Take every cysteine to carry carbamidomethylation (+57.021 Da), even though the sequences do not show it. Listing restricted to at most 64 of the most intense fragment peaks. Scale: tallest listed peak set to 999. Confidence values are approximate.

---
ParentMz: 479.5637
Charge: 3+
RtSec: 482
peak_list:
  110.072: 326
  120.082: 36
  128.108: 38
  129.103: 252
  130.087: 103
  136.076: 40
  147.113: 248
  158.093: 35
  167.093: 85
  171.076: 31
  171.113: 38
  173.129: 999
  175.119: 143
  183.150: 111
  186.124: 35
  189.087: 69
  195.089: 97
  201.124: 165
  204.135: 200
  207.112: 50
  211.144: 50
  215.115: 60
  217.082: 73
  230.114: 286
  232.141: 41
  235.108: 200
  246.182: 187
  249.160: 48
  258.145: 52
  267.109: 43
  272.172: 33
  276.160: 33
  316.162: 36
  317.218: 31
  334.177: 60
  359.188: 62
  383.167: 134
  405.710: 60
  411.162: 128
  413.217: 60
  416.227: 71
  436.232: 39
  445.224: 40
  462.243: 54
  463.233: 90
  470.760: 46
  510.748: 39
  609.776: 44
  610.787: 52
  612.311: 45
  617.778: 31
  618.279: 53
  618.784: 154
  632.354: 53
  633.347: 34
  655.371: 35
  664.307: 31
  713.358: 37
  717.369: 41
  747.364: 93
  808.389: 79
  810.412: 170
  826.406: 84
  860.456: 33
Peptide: SLSEGH(+15.99)PTAQHEK, about even, 45%; or SLSEGHP(+15.99)TAQHEK, less likely, 25%
Observed mass: 1435.669 Da
Assigned peaks, taking the likeliest candidate: 147.113: y1+; 413.217: y3+; 207.112: y3++; 612.311: y5+; 713.358: y6+; 810.412: y7+; 405.710: y7++; 510.748: y9++; 618.784: y11++; 201.124: b2+; 129.103: y1-H2O+; 130.087: y1-NH3+; 258.145: y2-H2O+; 609.776: y11-H2O++; 173.129: a2+; 189.087: SE-CO internal; 217.082: SE internal; 267.109: HE internal; 664.307: PTAQHE internal; 110.072: imm(H)

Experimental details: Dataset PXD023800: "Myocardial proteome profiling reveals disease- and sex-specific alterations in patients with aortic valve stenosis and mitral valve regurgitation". Organism(s): Homo sapiens. Conditions of this sample: run type: pooled QC; method: Q Exactive HF-X, label-free data-dependent acquisition, unfractionated. The enzyme used for digestion was trypsin. Fragmentation | HCD.